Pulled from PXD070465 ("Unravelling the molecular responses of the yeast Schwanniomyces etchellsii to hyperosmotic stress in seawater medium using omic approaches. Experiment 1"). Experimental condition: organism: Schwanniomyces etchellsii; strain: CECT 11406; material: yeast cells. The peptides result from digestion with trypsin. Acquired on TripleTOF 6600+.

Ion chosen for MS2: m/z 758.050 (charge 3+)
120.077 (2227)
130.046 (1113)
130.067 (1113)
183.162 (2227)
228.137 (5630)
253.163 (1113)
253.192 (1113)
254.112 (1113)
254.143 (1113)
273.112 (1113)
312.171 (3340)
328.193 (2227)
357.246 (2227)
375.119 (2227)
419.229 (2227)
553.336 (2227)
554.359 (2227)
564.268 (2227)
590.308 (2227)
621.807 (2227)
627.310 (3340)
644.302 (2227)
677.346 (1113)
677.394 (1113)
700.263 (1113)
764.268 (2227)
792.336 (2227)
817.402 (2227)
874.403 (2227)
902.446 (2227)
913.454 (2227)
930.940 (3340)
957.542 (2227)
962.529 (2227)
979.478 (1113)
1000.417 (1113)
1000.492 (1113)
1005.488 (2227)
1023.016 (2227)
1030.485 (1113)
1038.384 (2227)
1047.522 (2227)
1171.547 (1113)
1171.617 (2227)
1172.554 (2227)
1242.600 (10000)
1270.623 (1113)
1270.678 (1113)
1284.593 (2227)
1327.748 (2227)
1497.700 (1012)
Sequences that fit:
#1 INLAINYDLPNEADQYLHR - 0.90
PTMs: none; Matched intensity: 30%; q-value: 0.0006; Precursor neutral mass: 2271.128 Da; Order taken from the database: I1-N2, L3-A4, Y7-L9, P10-E12, A13-R19
Peaks accounted for: {"y7": 902.45, "y10": 1242.60, "y10++": 621.81, "y13++": 817.40, "y14++": 874.40, "y15++": 930.94, "y17++": 1023.02, "b2": 228.14, "y9-H2O++": 564.27}